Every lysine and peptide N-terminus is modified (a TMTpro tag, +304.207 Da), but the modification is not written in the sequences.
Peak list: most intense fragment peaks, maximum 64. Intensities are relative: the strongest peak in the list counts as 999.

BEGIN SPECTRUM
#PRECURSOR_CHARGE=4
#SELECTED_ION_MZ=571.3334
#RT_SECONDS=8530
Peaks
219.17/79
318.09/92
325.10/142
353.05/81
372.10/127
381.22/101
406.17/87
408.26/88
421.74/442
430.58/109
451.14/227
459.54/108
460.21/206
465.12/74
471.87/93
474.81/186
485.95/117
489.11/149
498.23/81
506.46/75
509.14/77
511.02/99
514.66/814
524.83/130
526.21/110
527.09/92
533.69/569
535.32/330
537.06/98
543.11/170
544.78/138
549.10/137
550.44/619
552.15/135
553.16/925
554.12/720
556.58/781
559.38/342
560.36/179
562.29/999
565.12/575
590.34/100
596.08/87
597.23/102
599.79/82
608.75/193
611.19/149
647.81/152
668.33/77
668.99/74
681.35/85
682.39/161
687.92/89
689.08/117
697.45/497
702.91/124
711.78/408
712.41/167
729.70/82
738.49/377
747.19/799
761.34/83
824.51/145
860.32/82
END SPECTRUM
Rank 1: VQQTVQDLFGRAPSK (prob. 99%)
Chemical formula: C89[13C]14H170N24[15N]4O29 | Monoisotopic mass: 2281.3040 Da | Precursor mass error: +0.2 ppm | Matched intensity: 14% | Bonds covered: 7 of 14 | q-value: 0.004 | Measured neutral mass: 2281.304 Da | Residues whose order the peaks leave open: V1-V5, G10-A12, P13-S14
Fragment ions: {"451.14": "y1", "533.69": "y7++", "590.34": "y8++", "647.81": "y9++", "711.78": "y10++", "608.75": "b8++", "682.39": "b9++", "824.51": "b12++", "761.34": "b4 or y11++"}

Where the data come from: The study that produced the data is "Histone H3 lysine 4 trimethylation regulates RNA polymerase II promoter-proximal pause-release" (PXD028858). The sample analysed here came from Mus musculus. Cell lysates immunoprecipitated with anti-RNAPII (8WG16) or IgG, on-bead trypsin/LysC digestion, TMTpro labelling, pooled, high-pH reversed-phase fractionation into 4 fractions plus unfractionated; nanoAcquity LC on Orbitrap Fusion Lumos. Cleaved with trypsin. Setup: Orbitrap Fusion Lumos, CID. Fragment tolerance: 0.5 m/z.